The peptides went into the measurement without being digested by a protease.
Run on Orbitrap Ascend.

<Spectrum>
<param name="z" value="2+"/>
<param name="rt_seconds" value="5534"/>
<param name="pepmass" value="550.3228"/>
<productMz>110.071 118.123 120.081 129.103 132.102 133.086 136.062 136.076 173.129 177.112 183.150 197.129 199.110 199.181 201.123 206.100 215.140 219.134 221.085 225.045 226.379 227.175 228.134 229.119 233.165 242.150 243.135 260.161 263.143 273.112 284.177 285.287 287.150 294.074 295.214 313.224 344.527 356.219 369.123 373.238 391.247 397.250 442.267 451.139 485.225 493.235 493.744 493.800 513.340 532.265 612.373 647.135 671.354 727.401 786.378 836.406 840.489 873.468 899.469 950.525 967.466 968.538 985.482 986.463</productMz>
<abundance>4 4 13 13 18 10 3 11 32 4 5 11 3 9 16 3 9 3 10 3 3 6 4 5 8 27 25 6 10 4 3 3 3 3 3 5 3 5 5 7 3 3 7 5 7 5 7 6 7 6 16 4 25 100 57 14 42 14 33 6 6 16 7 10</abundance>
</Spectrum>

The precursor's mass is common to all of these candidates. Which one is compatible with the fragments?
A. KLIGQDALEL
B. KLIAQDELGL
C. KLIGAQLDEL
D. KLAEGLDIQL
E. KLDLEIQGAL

Chosen: D (KLAEGLDIQL).

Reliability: confident, 99%
Interpreted peaks: y1 132.102 | y2-H2O 242.150 | y2-NH3 243.135 | y2 260.161 | b3-H2O 295.214 | b3 313.224 | y3-NH3 356.219 | b4 442.267 | b6 612.373 | b7 727.401 | b8 840.489 | b9-H2O 950.525 | b9 968.538